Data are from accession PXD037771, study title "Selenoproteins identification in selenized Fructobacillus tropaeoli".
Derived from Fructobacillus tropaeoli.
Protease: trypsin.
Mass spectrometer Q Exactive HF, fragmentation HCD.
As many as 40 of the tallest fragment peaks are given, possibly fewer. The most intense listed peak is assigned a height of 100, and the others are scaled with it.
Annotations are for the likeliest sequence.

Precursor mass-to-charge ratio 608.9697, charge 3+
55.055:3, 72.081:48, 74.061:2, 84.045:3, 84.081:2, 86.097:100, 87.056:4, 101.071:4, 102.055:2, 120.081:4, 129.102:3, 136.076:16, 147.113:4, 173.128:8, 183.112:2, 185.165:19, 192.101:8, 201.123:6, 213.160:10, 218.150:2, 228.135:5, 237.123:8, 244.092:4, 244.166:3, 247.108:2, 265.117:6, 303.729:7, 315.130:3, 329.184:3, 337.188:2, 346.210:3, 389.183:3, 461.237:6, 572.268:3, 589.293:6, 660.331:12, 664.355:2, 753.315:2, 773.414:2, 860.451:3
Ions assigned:
y1: 147.113
y1++: 74.061
y2: 218.150
y3: 346.210
y4: 461.237
y5: 589.293
y6: 660.331
y7: 773.414
y8: 860.451
b2: 265.117
b7: 753.315
y1-H2O: 129.102
y2-NH3: 201.123
y3-NH3: 329.184
y5-NH3: 572.268
b2-H2O: 247.108
a2: 237.123
int(VL-CO): 185.165
int(VL): 213.160
int(EN): 244.092
int(AEN): 315.130
immonium V: 72.081
immonium E-H2O: 84.045
immonium K-NH3: 84.081
immonium L/I: 86.097
immonium N: 87.056
immonium Q: 101.071
immonium E: 102.055
immonium Y: 136.076
Likeliest peptide: YTSSAENVLSLAQDQAK [99%]
Chemical formula: C77H125N21O30
Calculated mass: 1823.8901 Da
Explained intensity: 86%
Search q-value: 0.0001
Protein: ATP-binding subunit ClpA (ClpA) (FTRO_0050940, A0A3F3H046)
Precursor neutral mass: 1823.887 Da